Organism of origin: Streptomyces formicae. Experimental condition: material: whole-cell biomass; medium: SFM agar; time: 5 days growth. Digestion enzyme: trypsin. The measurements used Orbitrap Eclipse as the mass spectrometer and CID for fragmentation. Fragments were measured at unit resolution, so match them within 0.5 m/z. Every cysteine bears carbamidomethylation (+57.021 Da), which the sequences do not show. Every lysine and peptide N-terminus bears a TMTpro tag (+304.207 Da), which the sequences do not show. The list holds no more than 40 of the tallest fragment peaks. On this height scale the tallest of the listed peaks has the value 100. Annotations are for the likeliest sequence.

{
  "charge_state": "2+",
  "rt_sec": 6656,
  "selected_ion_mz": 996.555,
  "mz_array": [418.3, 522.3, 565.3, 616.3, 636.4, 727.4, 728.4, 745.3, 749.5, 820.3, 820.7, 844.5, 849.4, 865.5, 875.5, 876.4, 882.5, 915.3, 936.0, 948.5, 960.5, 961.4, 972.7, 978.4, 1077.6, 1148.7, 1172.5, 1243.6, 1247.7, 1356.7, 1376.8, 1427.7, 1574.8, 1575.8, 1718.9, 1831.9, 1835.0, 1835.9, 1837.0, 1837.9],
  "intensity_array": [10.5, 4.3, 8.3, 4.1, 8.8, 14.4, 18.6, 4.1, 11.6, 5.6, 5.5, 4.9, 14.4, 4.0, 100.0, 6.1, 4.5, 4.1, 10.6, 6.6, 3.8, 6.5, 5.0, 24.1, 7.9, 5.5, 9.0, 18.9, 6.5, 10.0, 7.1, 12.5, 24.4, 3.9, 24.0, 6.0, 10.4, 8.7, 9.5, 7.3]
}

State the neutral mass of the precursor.
1991.095 Da, calculated as (m/z − 1.00728) × 2.

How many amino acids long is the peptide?
Residues: 15.

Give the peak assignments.
616.3,y5
745.3,y6 +E
844.5,y7 +V
1172.5,y10 +QEA
1243.6,y11 +A
1356.7,y12 +L
1427.7,y13 +A
1574.8,y14 +F
418.3,b1 +L
565.3,b2 +F
636.4,b3 +A
749.5,b4 +L
820.7,b5 +A
948.5,b6 +Q
1077.6,b7 +E
1148.7,b8 +A
1247.7,b9 +V
1376.8,b10 +E
1718.9,b13 +NLD
727.4,y6-H2O
728.4,y6-NH3
1575.8,y14 13C

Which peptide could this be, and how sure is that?
1. LFALAQEAVENLDVR 99%